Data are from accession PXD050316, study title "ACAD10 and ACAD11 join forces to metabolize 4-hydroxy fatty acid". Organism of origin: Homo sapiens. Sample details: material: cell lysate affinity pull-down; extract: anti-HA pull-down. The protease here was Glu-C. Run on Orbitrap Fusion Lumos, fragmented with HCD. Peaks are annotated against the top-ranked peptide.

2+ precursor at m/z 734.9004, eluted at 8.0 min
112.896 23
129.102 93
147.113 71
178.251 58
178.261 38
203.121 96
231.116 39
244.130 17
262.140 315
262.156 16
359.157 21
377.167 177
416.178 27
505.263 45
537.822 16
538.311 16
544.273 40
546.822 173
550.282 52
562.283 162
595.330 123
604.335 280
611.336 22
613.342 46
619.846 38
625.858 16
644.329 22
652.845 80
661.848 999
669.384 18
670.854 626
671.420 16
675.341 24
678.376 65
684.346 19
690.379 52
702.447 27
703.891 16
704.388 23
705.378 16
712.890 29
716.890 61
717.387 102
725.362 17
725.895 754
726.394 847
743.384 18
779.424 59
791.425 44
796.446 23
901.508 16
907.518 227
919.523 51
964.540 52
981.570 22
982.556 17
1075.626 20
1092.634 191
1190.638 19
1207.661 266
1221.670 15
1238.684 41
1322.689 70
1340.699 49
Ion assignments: 661.85 = b11^2, 726.39 = p-NH3^2, 725.90 = p-H2O^2, 262.14 = y2, 604.34 = b10^2, 1207.66 = b10, 907.52 = b7, 1092.63 = b9, 377.17 = y3, 546.82 = b9^2, 562.28 = y5, 595.33 = b10-H2O^2, 203.12 = a2, 129.10 = y1-H2O, 652.85 = b11-H2O^2, 147.11 = y1, 1322.69 = b11, 678.38 = b5, 779.42 = b6, 964.54 = b8, 550.28 = b4, 690.38 = y6, 919.52 = y8, 505.26 = y4, 791.43 = y7, 1238.68 = y10, 544.27 = y5-H2O, 231.12 = b2, 619.85 = y10^2, 416.18 = int(GKDD), 611.34 = y10-NH3^2, 359.16 = y3-H2O, 1075.63 = y9, 1190.64 = b10-NH3, 669.38 = y11^2, 244.13 = y2-H2O, 537.82 = b9-H2O^2, 538.31 = y9^2, 901.51 = y8-H2O, 1221.67 = y10-NH3
Shortlist:
* MVYRKTKGKDDK (0.99)
Modifications: none
Mass error: -0.4 ppm
Explained intensity: 81%
Bond coverage: 11 of 11
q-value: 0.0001
Neutral mass: 1467.786 Da
Residues the ladder does not order: none